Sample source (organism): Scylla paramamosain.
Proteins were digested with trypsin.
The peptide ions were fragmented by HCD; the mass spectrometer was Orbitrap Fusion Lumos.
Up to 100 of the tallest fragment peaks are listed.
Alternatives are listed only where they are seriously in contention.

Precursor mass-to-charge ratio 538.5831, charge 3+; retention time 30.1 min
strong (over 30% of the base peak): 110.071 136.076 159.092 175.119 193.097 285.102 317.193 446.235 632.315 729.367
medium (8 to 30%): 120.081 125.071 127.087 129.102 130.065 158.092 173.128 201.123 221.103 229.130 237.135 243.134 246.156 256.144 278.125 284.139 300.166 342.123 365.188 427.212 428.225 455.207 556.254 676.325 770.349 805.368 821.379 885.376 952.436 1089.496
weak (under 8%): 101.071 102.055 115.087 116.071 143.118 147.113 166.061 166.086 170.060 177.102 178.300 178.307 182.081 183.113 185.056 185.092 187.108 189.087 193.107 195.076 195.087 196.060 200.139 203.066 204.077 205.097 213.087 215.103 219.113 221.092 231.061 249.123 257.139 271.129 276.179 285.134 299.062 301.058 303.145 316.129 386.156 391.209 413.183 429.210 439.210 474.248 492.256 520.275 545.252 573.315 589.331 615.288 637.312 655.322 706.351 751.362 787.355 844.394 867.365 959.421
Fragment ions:
102.055,imm(E)
110.071,imm(H)
158.092,y1-NH3
159.092,imm(W)
173.128,int. TV-CO
175.119,y1
183.113,int. TV-H2O
185.092,int. DP-CO
187.108,int. VD-CO
195.087,int. HG
201.123,int. TV
203.066,int. DD-CO
213.087,int. DP
215.103,int. VD
221.103,b2-CH4SO
229.130,y2-NH3
231.061,int. DD
246.156,y2
256.144,int. PW-CO
278.125,b3-CH4SO
284.139,int. PW
285.102,b2
300.166,y3-NH3
316.129,int. WE
317.193,y3
342.123,b3
365.188,y6++
391.209,b4-CH4SO
413.183,int. PWE
427.212,a4
428.225,y4-H2O
429.210,y4-NH3
446.235,y4
455.207,b4
492.256,b5-CH4SO
556.254,b5
615.288,y5-NH3
632.315,y5
637.312,b6-H2O
655.322,b6
706.351,b7-CH4SO
729.367,y6
770.349,b7
821.379,b8-CH4SO
844.394,y7
867.365,b8-H2O
885.376,b8
959.421,y8
Candidates: {"M[Oxidation]HGLTVDDPWEAAR": 0.99}
Formula: C69H104N20O23S | Theoretical neutral mass: 1612.7304 Da | Precursor mass error: -1.8 ppm | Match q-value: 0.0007 | Protein match: glutathione transferase (O3P69_008635, A0AAW0SL11) | Position in protein: 90-103 | Species: Scylla paramamosain | Residues the ladder does not order: M1-H2